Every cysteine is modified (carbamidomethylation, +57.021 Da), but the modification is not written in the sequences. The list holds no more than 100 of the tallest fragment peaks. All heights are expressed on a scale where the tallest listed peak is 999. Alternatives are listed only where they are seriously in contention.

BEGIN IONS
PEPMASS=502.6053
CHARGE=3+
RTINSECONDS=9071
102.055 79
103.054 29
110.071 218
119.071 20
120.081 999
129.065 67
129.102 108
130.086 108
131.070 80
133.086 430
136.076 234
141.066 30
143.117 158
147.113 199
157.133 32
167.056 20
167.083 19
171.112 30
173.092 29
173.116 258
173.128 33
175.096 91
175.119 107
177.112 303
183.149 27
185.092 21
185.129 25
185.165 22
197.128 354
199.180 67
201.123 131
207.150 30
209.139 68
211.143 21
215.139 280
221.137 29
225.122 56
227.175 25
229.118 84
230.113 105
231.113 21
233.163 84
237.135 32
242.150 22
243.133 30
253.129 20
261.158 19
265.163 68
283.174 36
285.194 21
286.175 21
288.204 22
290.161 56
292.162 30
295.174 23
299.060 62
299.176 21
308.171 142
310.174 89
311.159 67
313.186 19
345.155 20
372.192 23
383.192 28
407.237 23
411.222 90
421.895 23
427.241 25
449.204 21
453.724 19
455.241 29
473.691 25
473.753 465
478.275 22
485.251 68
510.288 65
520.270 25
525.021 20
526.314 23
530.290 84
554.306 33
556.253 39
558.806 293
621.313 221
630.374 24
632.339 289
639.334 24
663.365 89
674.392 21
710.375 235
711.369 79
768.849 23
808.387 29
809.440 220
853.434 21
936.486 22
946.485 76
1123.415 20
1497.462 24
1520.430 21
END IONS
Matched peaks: 147.113 [y1], 310.174 [y2], 411.222 [y3], 510.288 [y4], 639.334 [y5], 710.375 [y6], 809.440 [y7], 473.753 [y8^2+], 530.290 [y9^2+], 558.806 [y10^2+], 632.339 [y11^2+], 421.895 [y11^3+], 243.133 [b2], 129.102 [y1-H2O], 130.086 [y1-NH3], 225.122 [b2-H2O], 372.192 [b3-H2O], 102.055 [a1], 215.139 [a2], 143.117 [internal-GI-CO], 171.112 [internal-GI], 173.128 [internal-VT-CO], 201.123 [internal-VT], 209.139 [internal-HV-CO], 229.118 [internal-EV], 233.163 [internal-LF-CO], 237.135 [internal-HV], 261.158 [internal-LF], 308.171 [internal-GIH], 407.237 [internal-GIHV], 455.241 [internal-FGIH], 110.071 [imm(H)], 120.081 [imm(F)], 136.076 [imm(Y)]
Peptide candidates:
#1 ELFGIHVAEVTYK, 99%
Modified residues: none
Calculated monoisotopic mass: 1504.7926 Da
Bond coverage: 11 of 12
Source protein: Cytosolic iron-sulfur assembly component 3 (CIAO3, Q9H6Q4)
Location: 330-342
Species: Homo sapiens
Precursor neutral mass: 1504.794 Da

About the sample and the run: Derived from Homo sapiens. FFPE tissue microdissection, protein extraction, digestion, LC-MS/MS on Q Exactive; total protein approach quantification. Sample conditions: material: colorectal tissue, microdissected cells (FFPE); clinical group: normal mucosa. Digest: trypsin. For these spectra the fragmentation method was HCD.